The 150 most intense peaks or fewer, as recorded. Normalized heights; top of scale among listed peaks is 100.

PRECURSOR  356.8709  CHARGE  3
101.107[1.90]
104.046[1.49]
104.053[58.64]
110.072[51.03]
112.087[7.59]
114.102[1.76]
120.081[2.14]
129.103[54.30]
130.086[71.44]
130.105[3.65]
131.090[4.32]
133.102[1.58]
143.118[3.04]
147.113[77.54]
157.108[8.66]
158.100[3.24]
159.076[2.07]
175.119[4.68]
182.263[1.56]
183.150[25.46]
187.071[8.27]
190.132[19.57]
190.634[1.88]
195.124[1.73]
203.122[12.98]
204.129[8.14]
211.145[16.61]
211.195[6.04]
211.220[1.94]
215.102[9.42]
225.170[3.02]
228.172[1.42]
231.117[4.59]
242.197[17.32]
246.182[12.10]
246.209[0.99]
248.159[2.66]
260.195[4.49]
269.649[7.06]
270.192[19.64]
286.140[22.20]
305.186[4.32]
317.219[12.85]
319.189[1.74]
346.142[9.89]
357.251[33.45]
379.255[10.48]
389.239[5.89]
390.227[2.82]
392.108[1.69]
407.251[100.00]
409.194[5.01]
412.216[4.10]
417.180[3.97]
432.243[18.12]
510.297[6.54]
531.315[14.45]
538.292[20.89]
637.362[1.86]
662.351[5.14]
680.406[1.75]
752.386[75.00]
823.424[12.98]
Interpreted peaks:
ion	m/z
imm. K	101.107
imm. M	104.053
imm. H	110.072
imm. R-NH3	112.087
y_1-H2O	129.103
y_1-NH3	130.086
y_1-H2O isotope	130.105
y_1-NH3 isotope	131.090
y_1	147.113
int(DA-CO)	159.076
int(DA)	187.071
b_3-H2O^2+	195.124
int(MV-CO)	203.122
b_3^2+	204.129
int(VD)	215.102
y_2-H2O	228.172
int(MV)	231.117
a_2	242.197
y_2	246.182
b_4^2+	269.649
b_2	270.192
int(VDA)	286.140
y_3	317.219
int(MVD)	346.142
a_3	379.255
b_3-H2O	389.239
b_3-NH3	390.227
b_3	407.251
b_7^2+	412.216
int(MVDA)	417.180
y_4	432.243
a_4	510.297
y_5	531.315
b_4	538.292
b_5	637.362
y_6	662.351
b_6	752.386
b_7	823.424
Suggested sequence: RIHMVDAVK
Probability correct: 0.99
Close rivals: none close
Chemical formula: C46H81N15O12S
Calculated monoisotopic mass: 1067.5910 Da
Cleavages seen: 7 of 8
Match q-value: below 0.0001
Observed mass: 1067.591 Da
Stretches of unproven order: R1-I2

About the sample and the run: The sample under study is from Bacillus subtilis subsp. subtilis str. 168. Sample details: strain: 168. Enzymatic digestion was performed using trypsin. The mass spectrometer used for acquisition was Q Exactive.